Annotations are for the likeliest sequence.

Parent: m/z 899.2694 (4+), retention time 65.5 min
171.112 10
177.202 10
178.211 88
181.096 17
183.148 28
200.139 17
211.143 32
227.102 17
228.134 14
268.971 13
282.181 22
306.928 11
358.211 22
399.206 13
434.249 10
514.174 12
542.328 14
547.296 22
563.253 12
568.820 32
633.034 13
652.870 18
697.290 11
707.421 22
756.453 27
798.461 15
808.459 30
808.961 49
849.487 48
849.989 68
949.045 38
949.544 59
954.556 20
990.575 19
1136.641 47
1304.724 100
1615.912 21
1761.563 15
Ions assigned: {"y3": 399.206, "y10": 1136.641, "y10++": 568.820, "y12": 1304.724, "y12++": 652.870, "y15": 1615.912, "y15++": 808.459, "y18++": 949.045, "y18+++": 633.034, "b2": 228.134, "b4": 547.296, "b13++": 756.453, "b15++": 849.487, "b17++": 954.556, "a2": 200.139, "internal AV": 171.112, "internal PI-CO": 183.148, "internal PI": 211.143, "internal EP": 227.102, "internal PIA": 282.181, "internal PIF": 358.211, "y15++ isotope": 808.961, "b15++ isotope": 849.989, "y18++ isotope": 949.544}
Possible identities: {"NLYRPKVPIFIAVGEPIAPTLPAPELTALLHSR": "90%"}
Mods: none
Calculated monoisotopic mass: 3593.0497 Da
Mass error: -0.3 ppm
Share of listed intensity explained: 74%
Bond coverage: 9 of 32
Species: Mycolicibacterium smegmatis
Observed mass: 3593.048 Da
Residues whose order the peaks leave open: N1-L2, Y3-R4, P5-V13, G14-E15, P16-I17, P19-L21, P22-A23, P24-L30, H31-R33

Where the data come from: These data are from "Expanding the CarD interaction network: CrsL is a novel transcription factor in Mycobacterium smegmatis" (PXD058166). Sampled organism(s): Mycolicibacterium smegmatis. Protein digestion was performed with trypsin. Acquired on Orbitrap Fusion Lumos with HCD.